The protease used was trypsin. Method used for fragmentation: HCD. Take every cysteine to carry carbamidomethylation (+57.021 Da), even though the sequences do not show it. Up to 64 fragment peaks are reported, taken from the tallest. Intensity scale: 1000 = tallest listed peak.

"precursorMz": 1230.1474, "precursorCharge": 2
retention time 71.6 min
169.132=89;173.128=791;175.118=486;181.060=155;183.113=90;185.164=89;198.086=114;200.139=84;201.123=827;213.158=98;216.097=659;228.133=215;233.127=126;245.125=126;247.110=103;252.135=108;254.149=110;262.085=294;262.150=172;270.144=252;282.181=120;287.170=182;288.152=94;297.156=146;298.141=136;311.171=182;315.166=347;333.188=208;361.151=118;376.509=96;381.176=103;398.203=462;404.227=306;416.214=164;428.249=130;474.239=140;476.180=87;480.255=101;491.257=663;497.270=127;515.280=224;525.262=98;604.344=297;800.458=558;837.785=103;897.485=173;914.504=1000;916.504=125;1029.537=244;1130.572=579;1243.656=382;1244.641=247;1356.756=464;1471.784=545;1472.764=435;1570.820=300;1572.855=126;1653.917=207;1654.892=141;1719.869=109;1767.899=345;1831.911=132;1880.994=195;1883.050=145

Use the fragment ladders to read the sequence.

Neutral precursor mass: 2458.280 Da, from m/z 1230.1474 at charge 2+.

Here is the y series, read from the C-terminus and starting from water plus a proton (19.018):
y1 175.118: +156.100 = R
y2 262.150: +87.032 = S
y3 333.188: +71.038 = A
y4 404.227: +71.039 = A
y5 491.257: +87.030 = S
y6 604.344: +113.087 = L/I
y8 800.458: +196.114 = a gap consistent with P + V
y9 914.504: +114.046 = N
y10 1029.537: +115.033 = D
y11 1130.572: +101.035 = T
y12 1243.656: +113.084 = L/I
y13 1356.756: +113.100 = L/I
y14 1471.784: +115.028 = D
y 1831.911: +360.127 = an unresolved gap
Gap between the last y ion and the whole peptide (MH+): 627.38 = an unresolved gap

Series: b; read from: N-terminus; start: a proton (1.007):
b2 201.123: +200.116 = a gap consistent with L/I + S, or T + V
b3 288.152: +87.029 = S
b4 416.214: +128.062 = Q
b5 515.280: +99.066 = V

Between the cleavages of b 515.280 and y 1831.911, by the precursor mass: 113.10 = L/I

Putting the steps together: {200.116}SQVL{360.127}DLLTDN{196.114}LSAASR. This is not a full sequence. I and L are not distinguished.

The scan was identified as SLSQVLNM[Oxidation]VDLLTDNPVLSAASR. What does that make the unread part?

SL weighs 200.116, for the gap of 200.116.
NM[Oxidation]V weighs 360.147, for the gap of 360.127.
PV weighs 196.121, for the gap of 196.114.
Its calculated mass is 2458.274 Da, and the precursor gives 2458.280.

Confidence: confident, 99%
Interpreted peaks: 914.504 [y9], 201.123 [b2], 173.128 [a2], 491.257 [y5], 216.097 [internal-SQ], 1130.572 [y11], 800.458 [y8], 1471.784 [y14], 175.118 [y1], 1356.756 [y13], 398.203 [b4-H2O], 1243.656 [y12], 315.166 [internal-SQV], 404.227 [y4], 1570.820 [y15], 604.344 [y6], 262.085 [internal-NM[Oxidation]], 270.144 [b3-H2O], 1029.537 [y10], 515.280 [b5], 228.133 [internal-QV], 333.188 [y3], 1880.994 [y18-CH4SO], 311.171 [internal-NPV], 897.485 [y9-NH3], 262.150 [y2], 416.214 [b4], 297.156 [internal-SQV-H2O], 474.239 [y5-NH3], 1831.911 [y17], 428.249 [internal-LSQV], 497.270 [b5-H2O], 245.125 [y2-NH3], 361.151 [internal-NM[Oxidation]V], 198.086 [internal-SQ-H2O], 247.110 [internal-M[Oxidation]V], 213.158 [internal-VL], 288.152 [b3], 183.113 [b2-H2O], 185.164 [internal-VL-CO], 476.180 [internal-NM[Oxidation]VD], 200.139 [internal-QV-CO]